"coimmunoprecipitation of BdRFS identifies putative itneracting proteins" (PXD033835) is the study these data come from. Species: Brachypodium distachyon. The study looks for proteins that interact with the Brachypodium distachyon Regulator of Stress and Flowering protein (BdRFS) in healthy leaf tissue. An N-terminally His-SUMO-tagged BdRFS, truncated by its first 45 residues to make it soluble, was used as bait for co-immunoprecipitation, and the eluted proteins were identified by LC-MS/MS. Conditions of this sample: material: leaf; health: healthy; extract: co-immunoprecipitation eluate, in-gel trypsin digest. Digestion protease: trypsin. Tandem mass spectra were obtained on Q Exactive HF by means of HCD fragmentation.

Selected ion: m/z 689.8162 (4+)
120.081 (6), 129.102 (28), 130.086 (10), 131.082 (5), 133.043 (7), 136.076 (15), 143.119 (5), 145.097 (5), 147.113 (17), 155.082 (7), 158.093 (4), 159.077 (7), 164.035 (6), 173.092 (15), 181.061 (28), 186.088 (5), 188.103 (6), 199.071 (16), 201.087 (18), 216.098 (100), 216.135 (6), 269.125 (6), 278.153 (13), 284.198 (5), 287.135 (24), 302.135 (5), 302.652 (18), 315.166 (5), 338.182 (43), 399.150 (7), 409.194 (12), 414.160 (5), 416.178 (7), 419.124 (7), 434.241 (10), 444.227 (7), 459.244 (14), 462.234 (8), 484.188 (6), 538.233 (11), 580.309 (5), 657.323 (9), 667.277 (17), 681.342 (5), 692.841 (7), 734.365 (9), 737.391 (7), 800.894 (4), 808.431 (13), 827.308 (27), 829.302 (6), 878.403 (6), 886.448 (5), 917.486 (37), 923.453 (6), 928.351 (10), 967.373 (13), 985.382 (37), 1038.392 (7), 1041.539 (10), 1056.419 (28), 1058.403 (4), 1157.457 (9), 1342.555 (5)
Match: SQAETGEIKGHYLNATAGTC(+57.02)EEMMK
Estimated probability: 99%
Could also be: none found
PTMs: carbamidomethylation on C20; Molecular formula: C113H182N32O42S3; Share of listed intensity explained: 66%; Bonds covered: 14 of 24; Neutral mass: 2755.236 Da
Fragment matches: 129.102 = y_1-H2O, 130.086 = y_1-NH3, 131.082 = int TG-CO, 133.043 = imm C(cam), 136.076 = imm Y, 145.097 = int AT-CO, 147.113 = y_1, 155.082 = int AT-H2O, 158.093 = int NA-CO, 159.077 = int TG, 173.092 = int AT, 186.088 = int NA, 188.103 = a_2, 199.071 = b_2-NH3, 201.087 = int AE, 216.098 = b_2, 269.125 = b_3-H2O, 278.153 = y_2, 287.135 = b_3, 302.135 = int AET, 399.150 = b_4-NH3, 409.194 = y_3, 414.160 = y_6²⁺, 416.178 = b_4, 419.124 = int C(+57.02)EE, 462.234 = int YLNA, 484.188 = y_8-H2O²⁺, 538.233 = y_4, 667.277 = y_5, 827.308 = y_6, 886.448 = b_17²⁺, 928.351 = y_7, 967.373 = y_8-H2O, 985.382 = y_8, 1038.392 = y_9-H2O, 1056.419 = y_9, 1157.457 = y_10, 1342.555 = y_12